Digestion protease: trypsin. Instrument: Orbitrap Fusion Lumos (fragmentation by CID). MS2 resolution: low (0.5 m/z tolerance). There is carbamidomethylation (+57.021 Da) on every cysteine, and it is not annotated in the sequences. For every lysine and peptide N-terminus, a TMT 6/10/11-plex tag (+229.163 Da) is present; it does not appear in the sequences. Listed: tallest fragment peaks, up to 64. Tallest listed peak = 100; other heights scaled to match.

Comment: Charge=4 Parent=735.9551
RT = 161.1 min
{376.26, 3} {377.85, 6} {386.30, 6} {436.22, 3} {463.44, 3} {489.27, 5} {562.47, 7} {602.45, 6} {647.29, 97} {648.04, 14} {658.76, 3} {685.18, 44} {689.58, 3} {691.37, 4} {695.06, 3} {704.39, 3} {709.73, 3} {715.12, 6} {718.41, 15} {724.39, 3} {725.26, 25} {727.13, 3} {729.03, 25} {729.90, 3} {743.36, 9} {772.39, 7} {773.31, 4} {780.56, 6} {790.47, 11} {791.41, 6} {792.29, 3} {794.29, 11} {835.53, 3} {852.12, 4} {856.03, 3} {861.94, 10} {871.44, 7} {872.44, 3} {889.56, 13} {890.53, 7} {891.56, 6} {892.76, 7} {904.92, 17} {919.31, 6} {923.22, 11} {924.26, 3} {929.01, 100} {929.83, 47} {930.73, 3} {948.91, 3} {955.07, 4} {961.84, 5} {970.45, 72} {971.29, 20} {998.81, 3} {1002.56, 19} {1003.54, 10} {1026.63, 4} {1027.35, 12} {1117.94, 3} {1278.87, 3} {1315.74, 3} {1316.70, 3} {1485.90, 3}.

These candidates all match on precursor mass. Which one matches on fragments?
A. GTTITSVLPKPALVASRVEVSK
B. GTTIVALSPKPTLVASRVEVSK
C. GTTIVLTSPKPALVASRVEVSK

A. b and y ions with a match: 23 for A, 17 for B and 21 for C.

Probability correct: 99%
Fragment assignments: [(376.26, "y1"), (489.27, "b3"), (562.47, "y3"), (647.29, "y14(3+)"), (685.18, "y15(3+)"), (691.37, "y4"), (729.03, "b10(2+)"), (743.36, "y12(2+)"), (790.47, "y5 or b6"), (871.44, "b7-H2O"), (872.44, "b7-H2O+i"), (889.56, "b7"), (890.53, "b7+i"), (919.31, "b14(2+)"), (970.45, "y14(2+)"), (1002.56, "b8"), (1003.54, "b8+i"), (1026.63, "y15(2+)")]